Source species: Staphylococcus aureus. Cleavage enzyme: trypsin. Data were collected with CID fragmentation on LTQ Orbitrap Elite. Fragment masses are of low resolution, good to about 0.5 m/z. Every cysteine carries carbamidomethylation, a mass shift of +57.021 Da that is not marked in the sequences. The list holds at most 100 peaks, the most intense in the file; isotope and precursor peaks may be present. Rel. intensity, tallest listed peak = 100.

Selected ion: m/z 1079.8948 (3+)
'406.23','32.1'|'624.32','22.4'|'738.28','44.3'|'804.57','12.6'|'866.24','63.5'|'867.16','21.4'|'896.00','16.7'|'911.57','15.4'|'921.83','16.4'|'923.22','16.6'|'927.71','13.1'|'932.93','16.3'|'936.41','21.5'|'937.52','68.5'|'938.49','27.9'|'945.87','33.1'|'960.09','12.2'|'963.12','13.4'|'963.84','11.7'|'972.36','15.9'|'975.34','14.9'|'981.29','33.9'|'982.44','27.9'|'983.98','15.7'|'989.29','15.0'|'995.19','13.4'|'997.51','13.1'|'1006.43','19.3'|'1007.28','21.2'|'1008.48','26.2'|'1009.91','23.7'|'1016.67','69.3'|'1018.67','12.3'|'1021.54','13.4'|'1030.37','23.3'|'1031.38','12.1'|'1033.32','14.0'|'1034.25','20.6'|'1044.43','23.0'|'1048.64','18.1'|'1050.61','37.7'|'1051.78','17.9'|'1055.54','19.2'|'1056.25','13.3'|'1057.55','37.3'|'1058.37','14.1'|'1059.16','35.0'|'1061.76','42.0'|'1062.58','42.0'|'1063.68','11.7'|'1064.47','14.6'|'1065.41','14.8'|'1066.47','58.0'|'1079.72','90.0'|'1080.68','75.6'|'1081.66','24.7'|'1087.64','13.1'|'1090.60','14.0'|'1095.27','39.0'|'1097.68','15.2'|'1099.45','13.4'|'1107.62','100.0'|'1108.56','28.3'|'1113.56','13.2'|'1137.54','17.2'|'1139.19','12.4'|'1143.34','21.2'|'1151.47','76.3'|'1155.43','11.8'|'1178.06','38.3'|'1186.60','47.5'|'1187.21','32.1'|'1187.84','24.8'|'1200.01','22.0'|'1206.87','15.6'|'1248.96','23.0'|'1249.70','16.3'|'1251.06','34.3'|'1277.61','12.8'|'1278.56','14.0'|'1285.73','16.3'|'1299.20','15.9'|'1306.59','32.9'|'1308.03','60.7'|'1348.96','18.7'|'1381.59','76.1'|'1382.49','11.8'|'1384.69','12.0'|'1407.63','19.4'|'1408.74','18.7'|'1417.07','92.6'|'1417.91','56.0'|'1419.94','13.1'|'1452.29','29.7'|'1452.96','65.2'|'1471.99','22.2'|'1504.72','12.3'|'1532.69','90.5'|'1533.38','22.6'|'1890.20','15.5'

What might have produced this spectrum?
ASLELLNVESAQELGHVVAAVGLAQNFAACR - firm, 99%

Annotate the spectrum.
m/z 406.23: y3
m/z 624.32: y5
m/z 738.28: y6
m/z 937.52: y8
m/z 1050.61: y9
m/z 1107.62: y10
m/z 1277.61: y12
m/z 927.71: y18^2
m/z 1056.25: y20^2
m/z 1200.01: y23^2
m/z 1306.59: y25^2
m/z 1384.69: b13
m/z 896.00: b17^2
m/z 1890.20: b18
m/z 945.87: b18^2
m/z 981.29: b19^2
m/z 1016.67: b20^2
m/z 1066.47: b21^2
m/z 1151.47: b23^2
m/z 1186.60: b24^2
m/z 1251.06: b25^2
m/z 1308.03: b26^2
m/z 1381.59: b27^2
m/z 1417.07: b28^2
m/z 1452.29: b29^2
m/z 1532.69: b30^2
m/z 1090.60: y10-NH3
m/z 938.49: y8 M+1
m/z 1051.78: y9 M+1
m/z 1108.56: y10 M+1

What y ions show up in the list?
y3, y5, y6, y8, y9, y10, y12, y18, y20, y23 and y25.